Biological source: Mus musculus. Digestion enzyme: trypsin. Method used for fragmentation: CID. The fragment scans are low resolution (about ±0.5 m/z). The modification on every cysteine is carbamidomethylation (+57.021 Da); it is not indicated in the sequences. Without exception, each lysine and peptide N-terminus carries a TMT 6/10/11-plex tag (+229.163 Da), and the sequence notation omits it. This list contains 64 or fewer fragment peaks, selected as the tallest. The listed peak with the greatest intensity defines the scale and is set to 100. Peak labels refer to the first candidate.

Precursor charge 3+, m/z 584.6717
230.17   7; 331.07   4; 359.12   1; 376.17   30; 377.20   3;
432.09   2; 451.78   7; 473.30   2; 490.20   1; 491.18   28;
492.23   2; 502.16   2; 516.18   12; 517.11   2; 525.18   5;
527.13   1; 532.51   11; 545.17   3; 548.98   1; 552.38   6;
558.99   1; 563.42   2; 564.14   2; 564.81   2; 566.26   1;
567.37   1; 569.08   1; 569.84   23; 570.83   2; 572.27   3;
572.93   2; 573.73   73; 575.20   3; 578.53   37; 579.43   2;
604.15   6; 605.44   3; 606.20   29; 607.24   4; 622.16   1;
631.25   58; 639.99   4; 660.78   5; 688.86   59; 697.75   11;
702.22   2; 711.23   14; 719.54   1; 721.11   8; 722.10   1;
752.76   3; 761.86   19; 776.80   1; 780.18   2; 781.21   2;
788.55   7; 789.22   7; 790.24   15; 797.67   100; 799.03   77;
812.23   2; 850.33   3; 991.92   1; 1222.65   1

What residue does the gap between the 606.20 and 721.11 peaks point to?
Spacing 114.91 -> aspartate (D), residue mass 115.03.

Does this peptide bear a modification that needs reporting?
The answer is no.

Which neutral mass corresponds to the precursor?
The value is 1750.993 Da, the product of (m/z − 1.00728) and 3.

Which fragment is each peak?
y(1) 376.17, y(2) 491.18, y(3) 606.20, y(4) 721.11, y(5) 850.33, y(6)^2 604.15, y(7)^2 660.78, y(8)^2 711.23, b(1) 331.07, b(2) 432.09, b(3) 545.17, b(4)^2 451.78, b(5)^2 516.18, b(6)^2 573.73, b(7)^2 631.25, b(8)^2 688.86, b(6)-H2O^2 564.81, precursor-H2O^3 578.53, y(1)+i 377.20, y(2)+i 492.23, y(3)+i 607.24, y(4)+i 722.10

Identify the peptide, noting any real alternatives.
TTLKEDDDK (confidence 99%)

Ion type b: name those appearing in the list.
b1, b2, b3, b4, b5, b6, b7 and b8.

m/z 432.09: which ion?
The identity of the m/z 432.09 peak is b(2): the first 2 residues (TT), charge 1+.